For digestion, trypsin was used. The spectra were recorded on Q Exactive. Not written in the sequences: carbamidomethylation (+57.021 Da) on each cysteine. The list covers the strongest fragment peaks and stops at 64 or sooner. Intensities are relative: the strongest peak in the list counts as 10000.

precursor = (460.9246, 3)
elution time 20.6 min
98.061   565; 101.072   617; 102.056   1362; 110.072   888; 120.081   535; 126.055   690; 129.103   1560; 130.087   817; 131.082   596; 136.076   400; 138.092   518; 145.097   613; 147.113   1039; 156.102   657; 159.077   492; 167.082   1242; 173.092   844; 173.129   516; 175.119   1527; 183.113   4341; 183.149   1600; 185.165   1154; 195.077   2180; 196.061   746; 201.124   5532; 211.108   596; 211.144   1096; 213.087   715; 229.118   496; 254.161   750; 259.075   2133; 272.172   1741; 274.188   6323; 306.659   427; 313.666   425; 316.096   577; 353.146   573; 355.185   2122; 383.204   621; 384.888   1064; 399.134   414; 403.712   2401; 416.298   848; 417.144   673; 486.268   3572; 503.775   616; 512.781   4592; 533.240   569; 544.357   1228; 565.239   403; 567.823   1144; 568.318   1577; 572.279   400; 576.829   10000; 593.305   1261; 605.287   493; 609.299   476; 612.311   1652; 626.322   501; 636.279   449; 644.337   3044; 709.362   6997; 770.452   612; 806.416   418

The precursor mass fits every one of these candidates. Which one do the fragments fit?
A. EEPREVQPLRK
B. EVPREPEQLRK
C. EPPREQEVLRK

It is B, EVPREPEQLRK. b and y ion matches: 2 for A, 6 for B and 3 for C.

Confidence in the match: confident
Fragment ions: 147.113 is y1, 416.298 is y3, 544.357 is y4, 770.452 is y6, 576.829 is y9²⁺, 384.888 is y9³⁺, 229.118 is b2, 129.103 is y1-H2O, 130.087 is y1-NH3, 567.823 is y9-H2O²⁺, 568.318 is y9-NH3²⁺, 211.108 is b2-H2O, 593.305 is b5-H2O, 102.056 is a1, 201.124 is a2, 383.204 is PRE internal, 609.299 is PREPE internal, 101.072 is Q immonium